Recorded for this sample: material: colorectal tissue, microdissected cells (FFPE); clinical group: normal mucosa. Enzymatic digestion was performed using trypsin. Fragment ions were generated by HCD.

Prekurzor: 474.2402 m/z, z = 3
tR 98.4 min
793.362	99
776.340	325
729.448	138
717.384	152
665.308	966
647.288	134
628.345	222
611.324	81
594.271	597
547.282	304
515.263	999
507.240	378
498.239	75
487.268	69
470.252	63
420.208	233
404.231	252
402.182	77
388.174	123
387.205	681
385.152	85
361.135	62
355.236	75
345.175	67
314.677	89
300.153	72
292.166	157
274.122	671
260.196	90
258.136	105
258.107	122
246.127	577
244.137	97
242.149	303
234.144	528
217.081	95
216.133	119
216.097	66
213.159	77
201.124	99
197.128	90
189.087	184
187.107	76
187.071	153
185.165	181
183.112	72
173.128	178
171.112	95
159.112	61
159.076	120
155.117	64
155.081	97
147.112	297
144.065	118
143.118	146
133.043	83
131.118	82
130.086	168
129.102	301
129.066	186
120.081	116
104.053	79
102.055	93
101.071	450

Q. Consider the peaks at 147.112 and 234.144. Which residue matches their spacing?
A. That is a gap of 87.032, so it matches serine (S) (residue mass 87.032).

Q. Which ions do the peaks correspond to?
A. 147.11 [y1], 234.14 [y2], 420.21 [y4], 507.24 [y5], 594.27 [y6], 665.31 [y7], 793.36 [y8], 274.12 [b2], 387.21 [b3], 515.26 [b4], 628.35 [b5], 129.10 [y1-18], 130.09 [y1-17], 216.13 [y2-18], 345.18 [y3-18], 776.34 [y8-17], 498.24 [b4-17], 611.32 [b5-17], 133.04 [a1], 246.13 [a2], 487.27 [a4], 159.08 [int. AS], 187.07 [int. GE], 189.09 [int. ES-28], 217.08 [int. ES], 242.15 [int. LQ], 355.24 [int. LLQ], 361.14 [int. SSGE], 101.07 [imm Q], 102.06 [imm E]

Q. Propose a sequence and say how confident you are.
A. C[+57.0215]LLQIQASSGESK (almost certain)